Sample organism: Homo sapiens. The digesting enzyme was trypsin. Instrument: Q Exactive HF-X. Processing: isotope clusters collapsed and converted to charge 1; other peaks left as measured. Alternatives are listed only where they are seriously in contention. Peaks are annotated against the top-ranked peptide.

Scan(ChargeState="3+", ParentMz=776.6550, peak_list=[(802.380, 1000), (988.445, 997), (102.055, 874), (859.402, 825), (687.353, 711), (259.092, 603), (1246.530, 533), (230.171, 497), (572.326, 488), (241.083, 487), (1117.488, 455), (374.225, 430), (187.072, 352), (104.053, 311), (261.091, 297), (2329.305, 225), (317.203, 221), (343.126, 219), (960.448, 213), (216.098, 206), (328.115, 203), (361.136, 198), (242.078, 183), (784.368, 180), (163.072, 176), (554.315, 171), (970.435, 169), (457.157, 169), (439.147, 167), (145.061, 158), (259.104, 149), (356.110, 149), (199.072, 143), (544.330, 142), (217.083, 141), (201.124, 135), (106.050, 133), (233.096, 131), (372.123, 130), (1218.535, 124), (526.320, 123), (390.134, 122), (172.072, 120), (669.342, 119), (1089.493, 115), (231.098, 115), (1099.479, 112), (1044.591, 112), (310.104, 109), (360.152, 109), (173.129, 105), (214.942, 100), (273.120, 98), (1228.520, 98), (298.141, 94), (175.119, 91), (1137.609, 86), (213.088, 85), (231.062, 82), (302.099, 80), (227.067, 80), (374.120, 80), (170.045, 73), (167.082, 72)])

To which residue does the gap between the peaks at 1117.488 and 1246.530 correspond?
It works out to 129.042, which fits glutamate (E) (residue mass 129.043).

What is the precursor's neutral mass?
2326.943 Da, the result of (m/z minus 1.00728) times 3.

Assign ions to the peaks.
106.050 = y_1, 163.072 = y_2, 317.203 = b_1, 374.225 = b_2, 572.326 = b_4, 687.353 = b_5, 802.380 = b_6, 859.402 = b_7, 988.445 = b_8, 1117.488 = b_9, 1246.530 = b_10, 145.061 = y_2-18, 259.104 = y_3-18, 360.152 = y_4-18, 361.136 = y_4-17, 554.315 = b_4-18, 669.342 = b_5-18, 784.368 = b_6-18, 970.435 = b_8-18, 1099.479 = b_9-18, 1228.520 = b_10-18, 544.330 = a_4, 960.448 = a_8, 1089.493 = a_9, 1218.535 = a_10, 172.072 = internal-NG, 173.129 = internal-TV-28, 187.072 = internal-GE, 199.072 = internal-TD-18, 201.124 = internal-TV, 216.098 = internal-TN, 217.083 = internal-TD, 231.062 = internal-DD, 231.098 = internal-EE-28, 233.096 = internal-EM-28, 241.083 = internal-EE-18, 259.092 = internal-EE, 261.091 = internal-EM, 273.120 = internal-TNG, 302.099 = internal-DGE, 356.110 = internal-EED-18, 372.123 = internal-EEM-18, 374.120 = internal-EED, 390.134 = internal-EEM, 102.055 = imm. E, 104.053 = imm. M, 230.171 = intact tag

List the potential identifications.
[TMT6plex]-SGPTDDGEEEMEEDTVTNGS (almost certain)

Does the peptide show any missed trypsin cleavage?
No site was missed.